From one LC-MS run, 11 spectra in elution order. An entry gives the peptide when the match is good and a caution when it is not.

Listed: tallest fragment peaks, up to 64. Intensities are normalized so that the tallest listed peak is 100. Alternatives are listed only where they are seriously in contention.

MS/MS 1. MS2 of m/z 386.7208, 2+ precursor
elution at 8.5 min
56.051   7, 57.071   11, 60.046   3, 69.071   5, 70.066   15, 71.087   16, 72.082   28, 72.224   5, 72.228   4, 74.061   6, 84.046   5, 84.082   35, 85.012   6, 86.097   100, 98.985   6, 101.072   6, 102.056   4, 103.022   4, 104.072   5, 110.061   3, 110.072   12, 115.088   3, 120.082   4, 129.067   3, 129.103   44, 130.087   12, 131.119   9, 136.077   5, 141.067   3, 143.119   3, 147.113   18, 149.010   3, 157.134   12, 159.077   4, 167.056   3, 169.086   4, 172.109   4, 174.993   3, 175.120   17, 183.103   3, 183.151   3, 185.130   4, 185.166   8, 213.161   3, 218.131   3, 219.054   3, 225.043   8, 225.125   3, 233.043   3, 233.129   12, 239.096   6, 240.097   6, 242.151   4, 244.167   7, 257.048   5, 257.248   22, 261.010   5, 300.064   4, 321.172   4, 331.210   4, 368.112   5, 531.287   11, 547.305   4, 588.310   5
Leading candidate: unassigned

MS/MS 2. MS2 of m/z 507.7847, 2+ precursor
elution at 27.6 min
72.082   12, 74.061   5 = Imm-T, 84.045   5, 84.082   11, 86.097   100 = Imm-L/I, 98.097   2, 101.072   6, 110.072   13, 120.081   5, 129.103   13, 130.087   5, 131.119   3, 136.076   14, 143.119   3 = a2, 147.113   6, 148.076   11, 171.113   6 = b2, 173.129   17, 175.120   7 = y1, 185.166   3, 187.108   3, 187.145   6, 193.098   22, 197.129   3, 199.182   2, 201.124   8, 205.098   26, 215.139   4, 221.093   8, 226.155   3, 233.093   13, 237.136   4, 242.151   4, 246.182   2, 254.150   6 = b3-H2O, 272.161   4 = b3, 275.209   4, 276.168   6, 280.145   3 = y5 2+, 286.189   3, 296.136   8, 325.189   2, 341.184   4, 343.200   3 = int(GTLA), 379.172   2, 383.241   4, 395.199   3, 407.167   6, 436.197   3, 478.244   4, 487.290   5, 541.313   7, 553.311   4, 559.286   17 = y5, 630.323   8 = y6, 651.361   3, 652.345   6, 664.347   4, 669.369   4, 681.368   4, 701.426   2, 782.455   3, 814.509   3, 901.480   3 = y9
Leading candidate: IGTLAPGE[+14.0157]SR
Assignment confidence: about even, 45%
Alternatives: IGTLAPGESR[+14.0157], less likely, 10%
The doubt is over which residue is modified.

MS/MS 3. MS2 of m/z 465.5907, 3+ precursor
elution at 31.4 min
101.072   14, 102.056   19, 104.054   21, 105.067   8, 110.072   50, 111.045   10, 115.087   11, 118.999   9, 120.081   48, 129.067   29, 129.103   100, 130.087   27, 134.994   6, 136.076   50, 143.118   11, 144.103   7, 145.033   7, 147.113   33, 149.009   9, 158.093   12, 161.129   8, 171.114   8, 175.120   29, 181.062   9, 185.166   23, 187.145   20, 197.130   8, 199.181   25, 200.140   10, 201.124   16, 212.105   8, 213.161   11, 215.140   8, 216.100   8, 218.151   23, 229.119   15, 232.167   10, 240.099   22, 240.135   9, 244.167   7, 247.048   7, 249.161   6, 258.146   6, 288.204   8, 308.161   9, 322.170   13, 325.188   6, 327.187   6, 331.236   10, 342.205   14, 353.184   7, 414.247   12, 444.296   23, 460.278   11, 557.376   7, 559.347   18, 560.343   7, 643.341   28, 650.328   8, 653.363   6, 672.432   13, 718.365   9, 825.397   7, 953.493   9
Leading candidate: no peptide assigned

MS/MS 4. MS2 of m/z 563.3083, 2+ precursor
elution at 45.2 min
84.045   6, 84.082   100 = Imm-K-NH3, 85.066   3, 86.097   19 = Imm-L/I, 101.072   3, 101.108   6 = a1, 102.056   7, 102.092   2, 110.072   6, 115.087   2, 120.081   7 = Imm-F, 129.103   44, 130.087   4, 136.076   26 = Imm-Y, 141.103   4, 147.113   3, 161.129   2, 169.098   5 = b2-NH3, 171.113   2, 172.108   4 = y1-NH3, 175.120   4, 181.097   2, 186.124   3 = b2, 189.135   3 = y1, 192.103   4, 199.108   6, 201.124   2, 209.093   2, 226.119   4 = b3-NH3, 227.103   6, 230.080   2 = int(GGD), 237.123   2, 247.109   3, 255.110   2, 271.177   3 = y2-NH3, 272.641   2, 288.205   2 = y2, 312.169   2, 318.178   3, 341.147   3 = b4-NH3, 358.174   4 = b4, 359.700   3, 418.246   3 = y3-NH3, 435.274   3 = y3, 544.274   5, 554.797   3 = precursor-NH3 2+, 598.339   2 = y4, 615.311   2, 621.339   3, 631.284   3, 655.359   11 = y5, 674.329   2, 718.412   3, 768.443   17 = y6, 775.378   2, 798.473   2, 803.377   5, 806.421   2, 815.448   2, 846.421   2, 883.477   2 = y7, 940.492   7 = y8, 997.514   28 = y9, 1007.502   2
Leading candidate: KGGDLGYFVR[+14.0157]
Assignment confidence: highly likely, 90%
Modifications: methylation on R10

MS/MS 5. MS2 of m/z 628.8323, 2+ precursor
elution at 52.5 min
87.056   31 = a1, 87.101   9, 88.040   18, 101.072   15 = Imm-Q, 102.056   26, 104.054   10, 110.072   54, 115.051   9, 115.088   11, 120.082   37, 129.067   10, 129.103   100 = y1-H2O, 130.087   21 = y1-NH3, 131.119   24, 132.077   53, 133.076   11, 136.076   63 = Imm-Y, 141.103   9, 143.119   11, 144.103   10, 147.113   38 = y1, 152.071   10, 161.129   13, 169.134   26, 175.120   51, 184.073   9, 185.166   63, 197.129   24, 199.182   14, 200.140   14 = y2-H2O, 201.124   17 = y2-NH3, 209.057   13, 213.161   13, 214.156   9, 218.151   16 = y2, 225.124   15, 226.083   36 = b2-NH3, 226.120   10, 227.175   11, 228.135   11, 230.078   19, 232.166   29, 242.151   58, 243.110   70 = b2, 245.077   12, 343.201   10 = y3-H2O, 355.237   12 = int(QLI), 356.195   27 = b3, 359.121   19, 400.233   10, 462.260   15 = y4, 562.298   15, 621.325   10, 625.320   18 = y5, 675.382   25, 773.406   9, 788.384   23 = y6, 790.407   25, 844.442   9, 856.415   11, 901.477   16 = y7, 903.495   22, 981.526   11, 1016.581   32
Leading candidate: NQLIYYTE[+14.0157]AK
Assignment confidence: highly likely, 90%
Modifications: methylation on E8

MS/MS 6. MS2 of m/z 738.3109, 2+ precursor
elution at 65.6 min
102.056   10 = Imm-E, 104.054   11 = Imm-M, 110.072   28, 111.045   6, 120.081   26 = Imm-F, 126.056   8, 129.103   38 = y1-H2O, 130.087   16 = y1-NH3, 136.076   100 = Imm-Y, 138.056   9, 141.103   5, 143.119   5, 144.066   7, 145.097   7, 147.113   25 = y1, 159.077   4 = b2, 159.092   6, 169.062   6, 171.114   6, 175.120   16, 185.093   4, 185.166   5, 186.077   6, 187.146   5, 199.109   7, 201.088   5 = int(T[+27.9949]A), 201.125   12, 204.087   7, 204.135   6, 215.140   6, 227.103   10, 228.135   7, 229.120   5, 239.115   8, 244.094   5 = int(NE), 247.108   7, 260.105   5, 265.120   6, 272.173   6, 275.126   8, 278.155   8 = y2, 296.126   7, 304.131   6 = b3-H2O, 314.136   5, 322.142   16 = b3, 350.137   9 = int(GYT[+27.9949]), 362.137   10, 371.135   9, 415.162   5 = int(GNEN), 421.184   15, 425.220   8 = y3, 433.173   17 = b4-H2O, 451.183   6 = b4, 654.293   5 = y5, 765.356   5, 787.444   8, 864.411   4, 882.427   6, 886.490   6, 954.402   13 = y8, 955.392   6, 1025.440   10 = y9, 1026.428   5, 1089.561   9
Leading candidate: TGYT[+27.9949]AGNENDFMK
Assignment confidence: about even, 50%
Alternatives: [+27.9949]-TGYTAGNENDFMK, less likely, 35%
The doubt is over which residue is modified.

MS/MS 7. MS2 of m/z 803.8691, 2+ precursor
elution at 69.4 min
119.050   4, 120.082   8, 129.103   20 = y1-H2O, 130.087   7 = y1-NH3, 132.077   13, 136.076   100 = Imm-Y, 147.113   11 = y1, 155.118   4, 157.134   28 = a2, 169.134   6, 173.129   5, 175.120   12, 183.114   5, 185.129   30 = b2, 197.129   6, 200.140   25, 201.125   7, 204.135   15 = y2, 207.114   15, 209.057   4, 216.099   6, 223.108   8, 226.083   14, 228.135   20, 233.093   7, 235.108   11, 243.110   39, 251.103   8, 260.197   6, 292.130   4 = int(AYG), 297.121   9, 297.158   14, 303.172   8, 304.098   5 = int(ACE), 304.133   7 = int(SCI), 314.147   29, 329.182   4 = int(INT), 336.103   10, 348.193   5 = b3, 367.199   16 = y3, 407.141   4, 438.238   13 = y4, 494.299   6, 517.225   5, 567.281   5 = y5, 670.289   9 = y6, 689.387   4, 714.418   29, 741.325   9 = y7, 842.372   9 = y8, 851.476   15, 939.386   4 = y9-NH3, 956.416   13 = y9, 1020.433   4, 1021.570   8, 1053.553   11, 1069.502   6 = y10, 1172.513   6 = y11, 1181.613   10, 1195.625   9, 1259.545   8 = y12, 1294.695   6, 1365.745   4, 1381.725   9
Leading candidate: IAYSCINTACEAYGK
Assignment confidence: almost certain, 99%
Modifications: none

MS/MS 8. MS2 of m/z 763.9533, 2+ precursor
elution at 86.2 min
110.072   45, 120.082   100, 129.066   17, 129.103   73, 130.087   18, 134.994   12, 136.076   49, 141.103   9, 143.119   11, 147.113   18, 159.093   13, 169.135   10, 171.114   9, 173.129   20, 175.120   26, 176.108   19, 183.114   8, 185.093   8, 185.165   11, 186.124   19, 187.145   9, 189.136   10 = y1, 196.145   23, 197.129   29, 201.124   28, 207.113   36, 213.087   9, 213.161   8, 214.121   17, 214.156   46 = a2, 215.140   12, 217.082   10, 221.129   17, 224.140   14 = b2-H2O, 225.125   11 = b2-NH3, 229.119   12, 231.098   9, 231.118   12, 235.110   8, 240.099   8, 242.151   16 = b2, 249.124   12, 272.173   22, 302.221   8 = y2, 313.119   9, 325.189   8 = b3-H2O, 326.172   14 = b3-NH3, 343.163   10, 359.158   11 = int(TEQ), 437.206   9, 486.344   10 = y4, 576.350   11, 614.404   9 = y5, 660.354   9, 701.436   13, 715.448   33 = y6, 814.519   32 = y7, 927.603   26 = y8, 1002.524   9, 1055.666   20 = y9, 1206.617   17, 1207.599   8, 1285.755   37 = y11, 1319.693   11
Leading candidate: QITEQLVTQAILR[+14.0157]
Assignment confidence: highly likely, 85%
Modifications: methylation on R13

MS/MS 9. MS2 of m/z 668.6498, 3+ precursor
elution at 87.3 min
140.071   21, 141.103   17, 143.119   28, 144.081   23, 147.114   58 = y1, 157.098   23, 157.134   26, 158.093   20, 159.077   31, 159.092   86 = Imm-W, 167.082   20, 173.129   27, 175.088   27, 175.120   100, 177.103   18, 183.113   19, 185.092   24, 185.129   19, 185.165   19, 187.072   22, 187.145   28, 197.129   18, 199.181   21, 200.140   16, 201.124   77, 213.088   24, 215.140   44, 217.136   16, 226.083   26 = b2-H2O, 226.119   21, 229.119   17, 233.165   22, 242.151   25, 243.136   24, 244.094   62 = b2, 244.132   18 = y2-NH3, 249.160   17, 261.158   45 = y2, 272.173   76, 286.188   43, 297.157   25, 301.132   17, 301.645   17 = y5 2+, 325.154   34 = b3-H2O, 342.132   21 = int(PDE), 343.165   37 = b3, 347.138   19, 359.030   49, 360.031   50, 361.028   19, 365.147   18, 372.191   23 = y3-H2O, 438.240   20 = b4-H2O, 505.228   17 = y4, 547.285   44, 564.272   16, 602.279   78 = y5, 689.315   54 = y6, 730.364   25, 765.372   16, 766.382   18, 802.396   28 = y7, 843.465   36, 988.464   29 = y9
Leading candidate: ENVIQWNMGELSPDENK isolated at M+1
Assignment confidence: almost certain, 98%
Modifications: none

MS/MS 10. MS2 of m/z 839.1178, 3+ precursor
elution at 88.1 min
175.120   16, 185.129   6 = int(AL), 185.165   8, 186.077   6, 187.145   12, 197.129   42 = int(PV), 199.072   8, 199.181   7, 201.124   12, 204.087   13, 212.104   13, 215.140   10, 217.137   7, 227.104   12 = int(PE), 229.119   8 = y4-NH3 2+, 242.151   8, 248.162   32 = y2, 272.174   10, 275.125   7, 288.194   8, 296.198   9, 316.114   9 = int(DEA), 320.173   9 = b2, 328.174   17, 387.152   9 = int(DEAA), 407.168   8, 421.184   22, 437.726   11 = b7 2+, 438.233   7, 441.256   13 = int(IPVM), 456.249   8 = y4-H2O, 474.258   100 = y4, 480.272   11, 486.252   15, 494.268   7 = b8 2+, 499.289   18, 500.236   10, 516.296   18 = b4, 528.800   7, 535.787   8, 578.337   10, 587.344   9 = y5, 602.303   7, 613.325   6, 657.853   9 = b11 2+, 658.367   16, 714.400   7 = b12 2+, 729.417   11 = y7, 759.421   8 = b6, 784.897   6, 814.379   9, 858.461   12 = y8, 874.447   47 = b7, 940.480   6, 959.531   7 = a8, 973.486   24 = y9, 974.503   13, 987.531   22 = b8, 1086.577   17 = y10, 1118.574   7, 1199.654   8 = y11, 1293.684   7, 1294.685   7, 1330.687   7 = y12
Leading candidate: RYPVKDDIPVMLIDEAALPETK isolated at M+2
Assignment confidence: almost certain, 99%
Modifications: none

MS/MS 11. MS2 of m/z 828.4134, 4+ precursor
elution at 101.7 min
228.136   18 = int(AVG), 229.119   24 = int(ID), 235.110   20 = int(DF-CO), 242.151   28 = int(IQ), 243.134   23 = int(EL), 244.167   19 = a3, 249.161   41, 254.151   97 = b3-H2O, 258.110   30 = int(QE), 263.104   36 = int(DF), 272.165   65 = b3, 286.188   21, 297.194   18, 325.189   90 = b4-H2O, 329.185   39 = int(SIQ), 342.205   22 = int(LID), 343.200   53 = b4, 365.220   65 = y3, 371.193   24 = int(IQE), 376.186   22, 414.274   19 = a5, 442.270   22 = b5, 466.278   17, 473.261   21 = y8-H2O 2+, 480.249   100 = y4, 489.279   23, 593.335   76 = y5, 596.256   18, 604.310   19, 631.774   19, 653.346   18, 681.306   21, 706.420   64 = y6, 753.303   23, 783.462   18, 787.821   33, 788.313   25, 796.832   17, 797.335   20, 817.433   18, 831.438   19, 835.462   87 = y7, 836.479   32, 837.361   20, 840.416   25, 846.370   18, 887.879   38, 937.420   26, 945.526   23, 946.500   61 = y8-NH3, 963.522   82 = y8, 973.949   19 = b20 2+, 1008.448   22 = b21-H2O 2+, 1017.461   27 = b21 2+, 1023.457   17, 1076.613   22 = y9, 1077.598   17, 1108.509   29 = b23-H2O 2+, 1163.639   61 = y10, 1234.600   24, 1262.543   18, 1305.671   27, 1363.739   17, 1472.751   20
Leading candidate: GITAVGFGPGDHDEAHAANESISIQELIDFAK isolated at M+1
Assignment confidence: highly likely, 90%
Modifications: none

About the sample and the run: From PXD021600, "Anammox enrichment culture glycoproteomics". The study covers Candidatus Kuenenia stuttgartensis and Candidatus Brocadia sapporoensis. The study characterises the surface-layer protein glycosylation of anammox bacteria, mainly Ca. Kuenenia stuttgartiensis, using a new untargeted glycoproteomics approach that bins glycan masses from high-resolution shotgun proteomics data. Enrichment culture biomass and a gel-isolated putative surface-layer protein of Ca. Brocadia sapporoensis were analysed. Experimental condition: material: enrichment culture biomass. Proteins were cut into peptides with trypsin. Setup: Q Exactive, HCD.